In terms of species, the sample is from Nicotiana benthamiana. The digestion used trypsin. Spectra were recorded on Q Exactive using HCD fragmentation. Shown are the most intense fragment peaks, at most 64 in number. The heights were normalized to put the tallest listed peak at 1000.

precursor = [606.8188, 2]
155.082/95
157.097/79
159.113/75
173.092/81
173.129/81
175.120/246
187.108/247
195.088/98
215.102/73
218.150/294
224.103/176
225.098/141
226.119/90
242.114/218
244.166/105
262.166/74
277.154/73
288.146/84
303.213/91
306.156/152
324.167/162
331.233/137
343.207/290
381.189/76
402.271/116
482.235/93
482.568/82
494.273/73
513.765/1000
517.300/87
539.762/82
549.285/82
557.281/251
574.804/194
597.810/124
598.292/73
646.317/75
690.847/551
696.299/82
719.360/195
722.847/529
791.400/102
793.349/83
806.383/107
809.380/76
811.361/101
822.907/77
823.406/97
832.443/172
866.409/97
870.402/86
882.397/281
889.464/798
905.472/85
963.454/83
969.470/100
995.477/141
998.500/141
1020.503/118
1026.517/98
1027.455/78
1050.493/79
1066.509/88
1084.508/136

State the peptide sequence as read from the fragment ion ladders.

A neutral mass of 1211.623 Da follows from the precursor at m/z 606.8188 with charge 2+.

y series, C-terminal residue first, counted from water plus a proton (19.018):
y2 218.150: +199.132 = a gap that may be A + K (this step gives no order)
y3 331.233: +113.083 = L/I
y4 402.271: +71.038 = A
y5 517.300: +115.029 = D
y7 719.360: +202.060 = a gap that may be A + M, or D + S (this step gives no order)
y8 832.443: +113.083 = L/I
y9 889.464: +57.021 = G
y10 1026.517: +137.053 = H
Spacing between the final y ion and MH+: 186.11 = a gap that may be S + V (this step gives no order)

b fragments, read from the N-terminus, starting with one proton (1.007):
b2 187.108: +186.101 = a gap that may be S + V (this step gives no order)
b3 324.167: +137.059 = H
b4 381.189: +57.022 = G
b5 494.273: +113.084 = L/I
b? 811.361: +317.088 = a stretch of undetermined residues
b? 882.397: +71.036 = A
b? 995.477: +113.080 = L/I
b? 1066.509: +71.032 = A
Difference between MH+ less water and the last b ion: 128.11 = K

The steps fix [186.101 Da]HGL[202.060 Da]DALAK, where a mass stands for residues that they leave open. I and L are not distinguished.

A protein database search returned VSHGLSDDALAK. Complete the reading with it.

Gap 186.101 -> VS (186.100)
Gap 202.060 -> SD (202.059)
Peptide mass: 1211.615 Da (calculated).

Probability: 0.90
Peak assignments:
- 218.150: y2
- 331.233: y3
- 402.271: y4
- 517.300: y5
- 719.360: y7
- 832.443: y8
- 889.464: y9
- 1026.517: y10
- 513.765: y10 2+
- 557.281: y11 2+
- 187.108: b2
- 324.167: b3
- 381.189: b4
- 494.273: b5
- 811.361: b8
- 882.397: b9
- 995.477: b10
- 1066.509: b11
- 306.156: b3-H2O
- 793.349: b8-H2O
- 159.113: a2
- 597.810: prec-H2O 2+
- 195.088: int HG
- 225.098: int SH